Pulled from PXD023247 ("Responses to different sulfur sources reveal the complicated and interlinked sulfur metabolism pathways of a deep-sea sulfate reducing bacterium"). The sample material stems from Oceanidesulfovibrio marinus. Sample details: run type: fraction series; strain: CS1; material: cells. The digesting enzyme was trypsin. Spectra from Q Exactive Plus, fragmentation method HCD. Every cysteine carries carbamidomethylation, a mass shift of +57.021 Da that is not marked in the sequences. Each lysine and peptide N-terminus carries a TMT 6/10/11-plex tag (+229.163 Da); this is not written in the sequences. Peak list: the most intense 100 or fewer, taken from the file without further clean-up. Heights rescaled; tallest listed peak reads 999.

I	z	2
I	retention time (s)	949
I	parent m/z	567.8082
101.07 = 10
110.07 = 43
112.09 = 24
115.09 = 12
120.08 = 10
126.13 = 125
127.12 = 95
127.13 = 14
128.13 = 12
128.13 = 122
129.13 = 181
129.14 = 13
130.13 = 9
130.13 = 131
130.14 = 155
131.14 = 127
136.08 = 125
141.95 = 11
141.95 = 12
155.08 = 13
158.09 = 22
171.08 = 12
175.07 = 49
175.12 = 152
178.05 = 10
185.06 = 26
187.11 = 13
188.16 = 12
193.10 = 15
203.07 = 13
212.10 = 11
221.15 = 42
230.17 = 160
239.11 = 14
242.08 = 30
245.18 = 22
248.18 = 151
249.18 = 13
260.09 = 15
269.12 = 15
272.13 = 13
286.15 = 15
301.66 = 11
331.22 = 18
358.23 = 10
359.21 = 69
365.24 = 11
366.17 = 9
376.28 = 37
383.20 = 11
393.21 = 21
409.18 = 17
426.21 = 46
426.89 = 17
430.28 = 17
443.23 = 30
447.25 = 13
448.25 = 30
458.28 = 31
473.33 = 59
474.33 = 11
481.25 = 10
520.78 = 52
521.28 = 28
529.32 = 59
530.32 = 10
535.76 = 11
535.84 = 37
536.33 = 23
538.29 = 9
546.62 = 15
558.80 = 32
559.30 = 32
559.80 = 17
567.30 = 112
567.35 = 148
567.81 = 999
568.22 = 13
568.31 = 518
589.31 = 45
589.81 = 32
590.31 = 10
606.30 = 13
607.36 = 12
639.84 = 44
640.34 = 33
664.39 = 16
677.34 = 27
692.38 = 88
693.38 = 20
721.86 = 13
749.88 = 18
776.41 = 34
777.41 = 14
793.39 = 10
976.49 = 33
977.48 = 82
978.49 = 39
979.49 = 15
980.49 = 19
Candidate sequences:
* EVAYPGNR: confident
PTMs: only the fixed ones
Molecular formula: C47[13C]4H80N13[15N]O15
Calculated monoisotopic mass: 1133.6032 Da
Matched intensity: 68%
Bonds covered: 5 of 7
Order not fixed by the main ion series: P5-N7
Interpreted peaks:
112.09,R-NH3 immonium
126.13,reporter ion
127.12,reporter ion
127.13,reporter ion
128.13,reporter ion
128.13,reporter ion
129.13,reporter ion
129.14,reporter ion
130.13,reporter ion
130.13,reporter ion
130.14,reporter ion
131.14,reporter ion
136.08,Y immonium
158.09,y1-NH3
175.12,y1
230.17,tag ion
269.12,PGN internal
272.13,y2-NH3
331.22,a1
359.21,b1
426.21,y4-NH3
430.28,a2
443.23,y4
458.28,b2
529.32,b3
530.32,b3 M+1
558.80,precursor-H2O++
559.30,precursor-NH3++
559.80,precursor-NH3++ M+1
567.81,precursor++
568.31,precursor++ M+1
606.30,y5
664.39,a4
677.34,y6
692.38,b4
693.38,b4 M+1
776.41,y7
777.41,y7 M+1